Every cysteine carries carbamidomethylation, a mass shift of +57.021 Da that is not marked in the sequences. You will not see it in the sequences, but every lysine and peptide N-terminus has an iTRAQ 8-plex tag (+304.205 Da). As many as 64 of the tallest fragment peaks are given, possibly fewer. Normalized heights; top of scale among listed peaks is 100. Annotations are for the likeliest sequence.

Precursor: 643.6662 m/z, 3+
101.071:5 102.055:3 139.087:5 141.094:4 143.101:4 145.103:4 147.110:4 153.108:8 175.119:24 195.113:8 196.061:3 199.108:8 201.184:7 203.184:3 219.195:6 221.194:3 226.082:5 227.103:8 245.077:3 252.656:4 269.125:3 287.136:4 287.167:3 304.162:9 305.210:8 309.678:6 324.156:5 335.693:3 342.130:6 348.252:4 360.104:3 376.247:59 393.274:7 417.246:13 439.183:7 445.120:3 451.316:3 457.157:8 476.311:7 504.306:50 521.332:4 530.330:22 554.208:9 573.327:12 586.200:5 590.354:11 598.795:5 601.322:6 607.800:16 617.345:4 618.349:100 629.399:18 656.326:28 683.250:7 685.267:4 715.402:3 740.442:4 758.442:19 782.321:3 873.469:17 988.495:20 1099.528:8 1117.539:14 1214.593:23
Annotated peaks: 175.119 is y1; 304.162 is y2; 417.246 is y3; 530.330 is y4; 629.399 is y5; 758.442 is y6; 873.469 is y7; 988.495 is y8; 1117.539 is y9; 1214.593 is y10; 607.800 is y10(2+); 656.326 is y11(2+); 376.247 is b1; 504.306 is b2; 618.349 is b3; 715.402 is b4; 287.136 is y2-17; 1099.528 is y9-18; 598.795 is y10-18(2+); 601.322 is b3-17; 348.252 is a1; 476.311 is a2; 590.354 is a3; 195.113 is int. PP; 199.108 is int. PE-28; 227.103 is int. PE; 245.077 is int. ED; 324.156 is int. PPE; 342.130 is int. PED; 360.104 is int. EDD; 439.183 is int. PPED; 457.157 is int. PEDD; 554.208 is int. PPEDD; 586.200 is int. PEDDE; 683.250 is int. PPEDDE; 685.267 is int. PEDDEV; 101.071 is imm. Q; 102.055 is imm. E; 305.210 is whole tag
Proposed peptide: AQNPPEDDEVLIER
Estimated probability: 0.99
Modifications: only the fixed ones
Elemental formula: C75[13C]7H133N22[15N]O30
Theoretical neutral mass: 1927.9794 Da
Precursor error: -1.4 ppm
Backbone bonds with an ion: 13 of 13
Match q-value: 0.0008
Source protein: E3 ubiquitin-protein ligase TRIM56 (Trim56, A6J044)
Order not shown by the fragments: none

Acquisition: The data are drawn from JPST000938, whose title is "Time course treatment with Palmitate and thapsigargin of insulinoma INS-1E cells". Derived from Rattus rattus. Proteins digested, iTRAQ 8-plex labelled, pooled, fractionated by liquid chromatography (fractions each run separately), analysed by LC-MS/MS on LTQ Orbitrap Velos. Experimental condition: material: INS-1E insulinoma cells; strain: INS-1E. The digestion used trypsin. Recorded with HCD fragmentation (instrument: LTQ Orbitrap Velos).